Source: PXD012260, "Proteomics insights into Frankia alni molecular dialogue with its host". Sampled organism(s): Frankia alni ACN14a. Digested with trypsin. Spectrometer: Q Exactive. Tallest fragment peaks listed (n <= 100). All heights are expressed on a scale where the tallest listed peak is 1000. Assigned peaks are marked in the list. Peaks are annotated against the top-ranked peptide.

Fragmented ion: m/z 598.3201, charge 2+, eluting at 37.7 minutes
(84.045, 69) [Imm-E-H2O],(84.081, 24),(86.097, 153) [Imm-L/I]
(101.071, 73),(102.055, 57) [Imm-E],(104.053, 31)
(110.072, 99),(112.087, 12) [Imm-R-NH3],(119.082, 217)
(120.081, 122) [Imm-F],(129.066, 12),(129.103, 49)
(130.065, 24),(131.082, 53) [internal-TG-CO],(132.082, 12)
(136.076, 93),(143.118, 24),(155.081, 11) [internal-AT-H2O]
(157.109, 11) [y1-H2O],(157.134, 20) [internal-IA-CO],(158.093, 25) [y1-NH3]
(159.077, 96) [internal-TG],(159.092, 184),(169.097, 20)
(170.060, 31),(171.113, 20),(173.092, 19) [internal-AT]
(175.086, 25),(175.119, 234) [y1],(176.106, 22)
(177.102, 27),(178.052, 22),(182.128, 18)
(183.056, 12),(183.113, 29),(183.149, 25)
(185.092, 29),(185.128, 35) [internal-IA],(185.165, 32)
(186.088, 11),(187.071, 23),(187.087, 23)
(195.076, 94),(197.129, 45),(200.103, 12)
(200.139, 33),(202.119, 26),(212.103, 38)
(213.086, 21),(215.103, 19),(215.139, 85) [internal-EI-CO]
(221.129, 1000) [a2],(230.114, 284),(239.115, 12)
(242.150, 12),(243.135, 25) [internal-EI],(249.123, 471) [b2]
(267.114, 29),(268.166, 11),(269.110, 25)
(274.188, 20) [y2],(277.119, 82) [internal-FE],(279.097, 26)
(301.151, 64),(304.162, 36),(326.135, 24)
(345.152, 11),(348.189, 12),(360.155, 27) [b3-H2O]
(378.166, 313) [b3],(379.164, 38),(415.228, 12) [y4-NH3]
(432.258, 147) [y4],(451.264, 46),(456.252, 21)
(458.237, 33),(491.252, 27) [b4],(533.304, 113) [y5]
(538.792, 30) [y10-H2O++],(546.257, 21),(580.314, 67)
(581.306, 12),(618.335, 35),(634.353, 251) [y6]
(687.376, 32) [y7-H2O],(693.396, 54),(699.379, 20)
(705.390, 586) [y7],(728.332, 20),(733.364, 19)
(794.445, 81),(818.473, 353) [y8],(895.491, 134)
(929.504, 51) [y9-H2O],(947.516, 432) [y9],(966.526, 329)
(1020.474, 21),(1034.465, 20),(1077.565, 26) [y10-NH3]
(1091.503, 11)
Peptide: TFEIATTGTVR - 0.99
Modified residues: none
Molecular formula: C52H86N14O18
Theoretical neutral mass: 1194.6245 Da
Precursor error: +1.0 ppm
Matched intensity: 62%
Bonds covered: 8 of 10
Protein match: Isocitrate dehydrogenase [NADP] (icd, Q0RKL6)
Taxon: Frankia alni
Neutral mass: 1194.626 Da
Order not fixed by the main ion series: T1-F2, G8-T9